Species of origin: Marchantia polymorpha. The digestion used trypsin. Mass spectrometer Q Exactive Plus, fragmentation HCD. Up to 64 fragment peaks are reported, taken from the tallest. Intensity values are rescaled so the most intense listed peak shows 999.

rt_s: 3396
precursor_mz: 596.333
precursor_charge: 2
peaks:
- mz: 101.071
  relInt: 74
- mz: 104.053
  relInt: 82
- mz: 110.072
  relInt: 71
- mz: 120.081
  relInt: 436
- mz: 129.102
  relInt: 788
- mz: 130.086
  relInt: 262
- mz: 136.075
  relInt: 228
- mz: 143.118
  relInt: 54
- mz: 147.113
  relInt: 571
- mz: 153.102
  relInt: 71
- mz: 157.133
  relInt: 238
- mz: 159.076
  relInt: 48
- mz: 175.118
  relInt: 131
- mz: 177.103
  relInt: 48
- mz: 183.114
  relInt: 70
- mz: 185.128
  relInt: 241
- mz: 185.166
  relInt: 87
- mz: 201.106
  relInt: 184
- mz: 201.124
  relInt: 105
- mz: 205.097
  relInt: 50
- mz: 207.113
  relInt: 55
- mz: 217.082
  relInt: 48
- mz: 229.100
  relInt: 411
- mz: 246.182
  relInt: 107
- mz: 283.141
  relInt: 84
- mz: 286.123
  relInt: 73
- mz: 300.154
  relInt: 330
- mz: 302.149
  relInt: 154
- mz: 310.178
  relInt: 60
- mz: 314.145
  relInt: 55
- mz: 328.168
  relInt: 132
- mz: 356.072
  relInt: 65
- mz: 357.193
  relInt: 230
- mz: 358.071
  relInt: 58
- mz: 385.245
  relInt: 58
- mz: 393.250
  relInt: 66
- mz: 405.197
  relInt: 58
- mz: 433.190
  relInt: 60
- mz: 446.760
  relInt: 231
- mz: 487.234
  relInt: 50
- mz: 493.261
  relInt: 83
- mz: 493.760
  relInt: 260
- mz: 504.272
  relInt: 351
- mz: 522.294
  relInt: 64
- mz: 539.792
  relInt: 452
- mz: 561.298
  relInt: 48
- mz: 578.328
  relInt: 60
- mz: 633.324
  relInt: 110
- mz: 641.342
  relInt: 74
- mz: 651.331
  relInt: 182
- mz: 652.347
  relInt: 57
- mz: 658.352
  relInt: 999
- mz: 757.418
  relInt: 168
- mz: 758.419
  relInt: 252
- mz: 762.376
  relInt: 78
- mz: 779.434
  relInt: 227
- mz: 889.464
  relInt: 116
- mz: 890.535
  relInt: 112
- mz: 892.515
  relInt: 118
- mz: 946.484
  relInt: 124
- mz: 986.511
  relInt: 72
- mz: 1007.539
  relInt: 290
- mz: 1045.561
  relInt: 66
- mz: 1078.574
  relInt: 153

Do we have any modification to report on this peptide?
No modifications to list.

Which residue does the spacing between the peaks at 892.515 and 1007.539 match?
A difference of 115.024 is observed; it matches aspartate (D), residue mass 115.027.

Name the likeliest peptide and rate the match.
IADLKEEFVK (99%)

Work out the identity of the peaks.
imm(F) at 120.081; y1-18 at 129.102; y1-17 at 130.086; y1 at 147.113; a2 at 157.133; b2 at 185.128; y2 at 246.182; b3 at 300.154; y3 at 393.250; y7^2+ at 446.760; y8^2+ at 504.272; y4 at 522.294; y9^2+ at 539.792; y5-18 at 633.324; y5 at 651.331; y6 at 779.434; y7 at 892.515; b8 at 946.484; y8 at 1007.539; b9 at 1045.561; y9 at 1078.574
Likely also present: FGPMVPNGGSVK [z=2] - b2 at 205.097; b3 at 302.149; b4 at 433.190; y6 at 561.298; y7 at 658.352; y8 at 757.418